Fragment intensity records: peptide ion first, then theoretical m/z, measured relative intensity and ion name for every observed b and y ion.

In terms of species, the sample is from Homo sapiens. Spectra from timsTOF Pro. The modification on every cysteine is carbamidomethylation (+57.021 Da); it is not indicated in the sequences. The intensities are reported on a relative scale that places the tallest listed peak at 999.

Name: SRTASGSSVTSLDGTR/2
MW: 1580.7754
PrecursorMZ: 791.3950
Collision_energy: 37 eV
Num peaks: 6
333.188 999 y3
448.215 558 y4
560.279 637 b6
749.379 490 y7
833.411 392 b9
1166.565 764 y12

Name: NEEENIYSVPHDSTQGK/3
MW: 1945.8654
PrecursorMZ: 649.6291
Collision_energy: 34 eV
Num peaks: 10
373.135 628 b3
435.209 999 y8 2+
502.178 709 b4
609.791 959 y11 2+
635.299 427 y6
729.305 330 b6
772.358 411 y7
869.411 588 y8
872.376 572 b15 2+
1218.575 354 y11

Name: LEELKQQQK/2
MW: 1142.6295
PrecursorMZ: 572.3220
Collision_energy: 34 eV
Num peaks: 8
243.134 796 b2
372.177 583 b3
659.383 943 y5
741.414 629 b6
772.468 879 y6
901.510 999 y7
997.531 592 b8
1030.553 675 y8

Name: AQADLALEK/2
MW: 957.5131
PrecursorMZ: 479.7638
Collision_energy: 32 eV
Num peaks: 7
276.155 692 y2
460.277 571 y4
570.288 812 b6
573.361 450 y5
688.388 439 y6
759.425 999 y7
812.415 692 b8

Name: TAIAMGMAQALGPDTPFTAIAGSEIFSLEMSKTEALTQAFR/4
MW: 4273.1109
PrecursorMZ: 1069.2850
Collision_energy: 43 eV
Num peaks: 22
357.213 164 b4
488.254 655 b5
545.275 802 b6
622.331 843 y5
676.316 893 b7
735.415 778 y6
747.353 802 b8
806.452 410 y7
856.438 500 y15 2+
875.411 426 b9
929.972 74 y16 2+
946.448 491 b10
1036.542 999 y9
1059.533 475 b11
1094.551 696 y19 2+
1123.062 884 y20 2+
1158.581 524 y21 2+
1215.123 647 y22 2+
1301.165 860 y24 2+
1328.634 426 b14
1423.226 491 y26 2+
1429.681 188 b15

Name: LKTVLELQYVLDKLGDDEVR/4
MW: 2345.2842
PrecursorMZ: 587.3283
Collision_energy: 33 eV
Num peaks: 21
274.187 92 y2
466.246 572 y8 2+
518.257 564 y4
523.759 801 y9 2+
580.301 480 y10 2+
629.836 999 y11 2+
633.284 458 y5
684.429 511 b6
690.305 679 y6
711.367 938 y12 2+
775.396 724 y13 2+
797.513 404 b7
803.389 511 y7
829.000 69 b14 2+
831.938 732 y14 2+
896.460 953 y15 2+
925.572 290 b8
931.484 511 y8
1046.511 488 y9
1159.595 564 y10
1258.664 183 y11

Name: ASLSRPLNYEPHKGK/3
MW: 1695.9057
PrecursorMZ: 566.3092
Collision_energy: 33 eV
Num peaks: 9
359.193 149 b4
469.288 358 y4
515.294 820 b5
566.341 388 y5
612.346 552 b6
713.383 887 y12 2+
769.926 477 y13 2+
813.442 552 y14 2+
839.473 999 b8